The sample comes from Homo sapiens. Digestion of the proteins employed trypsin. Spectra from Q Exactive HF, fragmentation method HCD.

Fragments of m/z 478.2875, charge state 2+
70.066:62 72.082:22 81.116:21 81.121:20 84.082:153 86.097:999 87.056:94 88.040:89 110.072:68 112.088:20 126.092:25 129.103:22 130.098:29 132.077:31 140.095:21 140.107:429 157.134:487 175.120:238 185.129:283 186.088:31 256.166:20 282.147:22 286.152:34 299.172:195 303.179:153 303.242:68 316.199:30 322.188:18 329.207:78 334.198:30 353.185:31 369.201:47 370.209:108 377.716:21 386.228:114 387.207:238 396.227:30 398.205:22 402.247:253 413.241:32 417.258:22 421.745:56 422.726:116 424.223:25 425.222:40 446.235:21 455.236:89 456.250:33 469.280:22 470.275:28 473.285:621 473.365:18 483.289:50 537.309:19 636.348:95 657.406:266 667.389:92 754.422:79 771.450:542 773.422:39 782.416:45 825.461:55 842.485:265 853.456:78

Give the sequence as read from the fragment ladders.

Precursor m/z 478.2875, charge 2+, neutral mass 954.560 Da.

The y ions, taken from the C-terminus, build up from water plus a proton (19.018):
y1 175.120: +156.102 = R
y2 303.179: +128.059 = Q
y3 402.247: +99.068 = V
y4 473.285: +71.038 = A
y 657.406: +184.121 = a mass that would fit A + L/I
y 771.450: +114.044 = N
y 842.485: +71.035 = A
From the final y ion to the full peptide (MH+): 113.08 = L/I

b ladder (N-terminus first), start = proton (1.007):
b2 185.129: +184.122 = a mass that would fit A + L/I
b3 299.172: +114.043 = N
b 483.289: +184.117 = a mass that would fit A + L/I

That gives LAN(184.117 Da)AVQR; these steps do not settle the rest. Any L could be I.

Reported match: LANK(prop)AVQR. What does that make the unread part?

184.117 = K(prop) (calculated 184.121)
Its calculated mass is 954.561 Da, and the precursor gives 954.560.

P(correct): 0.90
Peak labels: [(72.08, "imm V"), (86.10, "imm L/I"), (87.06, "imm N"), (112.09, "imm R-NH3"), (157.13, "a(2)"), (175.12, "y(1)"), (185.13, "b(2)"), (186.09, "int. AN"), (256.17, "int. K(prop)A"), (282.15, "b(3)-NH3"), (286.15, "y(2)-NH3"), (299.17, "b(3)"), (303.18, "y(2)"), (329.21, "y(5)(2+)"), (370.21, "int. ANK(prop)"), (377.72, "y(6)-NH3(2+)"), (386.23, "y(6)(2+)"), (402.25, "y(3)"), (421.75, "y(7)(2+)"), (469.28, "precursor-H2O(2+)"), (473.29, "y(4)"), (483.29, "b(4)"), (537.31, "b(5)-NH3"), (657.41, "y(5)"), (754.42, "y(6)-NH3"), (771.45, "y(6)"), (825.46, "y(7)-NH3"), (842.49, "y(7)")]